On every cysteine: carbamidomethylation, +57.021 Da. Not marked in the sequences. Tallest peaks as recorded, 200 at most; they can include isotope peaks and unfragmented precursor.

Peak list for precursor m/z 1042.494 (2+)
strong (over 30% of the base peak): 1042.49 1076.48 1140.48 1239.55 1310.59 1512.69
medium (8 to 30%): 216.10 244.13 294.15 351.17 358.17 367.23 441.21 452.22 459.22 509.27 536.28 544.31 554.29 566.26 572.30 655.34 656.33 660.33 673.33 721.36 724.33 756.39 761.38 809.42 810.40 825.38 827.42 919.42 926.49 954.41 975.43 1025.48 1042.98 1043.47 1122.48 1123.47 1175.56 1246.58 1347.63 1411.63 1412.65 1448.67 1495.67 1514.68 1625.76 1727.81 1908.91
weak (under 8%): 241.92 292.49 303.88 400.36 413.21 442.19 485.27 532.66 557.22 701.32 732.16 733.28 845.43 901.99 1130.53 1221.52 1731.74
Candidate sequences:
  SGVNTLTTAVGEETGTNTGKM(+15.99) (99%)
Modified residues: oxidation on M21
Theoretical neutral mass: 2082.9739 Da
Intensity explained: 74%
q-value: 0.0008
Species: Nitrososphaera viennensis
Cleavage: one end was not made by the enzyme
Stretches of unproven order: S1-V3, G11-E12, G15-T16, K20-M21
Fragment matches: NT internal = 216.10, b3 = 244.13, y2 = 294.15, y3 = 351.17, b4 = 358.17, b5-H2O = 441.21, b5-NH3 = 442.19, y4 = 452.22, b5 = 459.22, a6 = 544.31, b6-H2O = 554.29, y5 = 566.26, b6 = 572.30, b7-H2O = 655.34, b7-NH3 = 656.33, y7-CH4SO = 660.33, y7 = 724.33, b8-H2O = 756.39, y8-CH4SO = 761.38, y8 = 825.38, b9-H2O = 827.42, b9 = 845.43, b10-H2O = 926.49, y9 = 954.41, p++ = 1042.49, y11-CH4SO = 1076.48, y11-H2O = 1122.48, y11 = 1140.48, y12-CH4SO = 1175.56, y12 = 1239.55, y13-CH4SO = 1246.58, y13 = 1310.59, y14-CH4SO = 1347.63, y14 = 1411.63, y14 M+1 = 1412.65, y15-NH3 = 1495.67, y15 = 1512.69, y16 = 1625.76

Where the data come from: Source organism: Nitrososphaera viennensis EN76. Recorded for this sample: strain: EN76; material: membrane fraction; medium: freshwater medium with ammonium chloride and pyruvate; setting: continuous bioreactor culture; extract: n-dodecyl-beta-D-maltoside solubilised membrane proteins, gel bands. enzyme=trypsin. Note that the instrument was Q Exactive HF. Where isotope peaks gave a fragment's charge, it was converted to its singly charged m/z.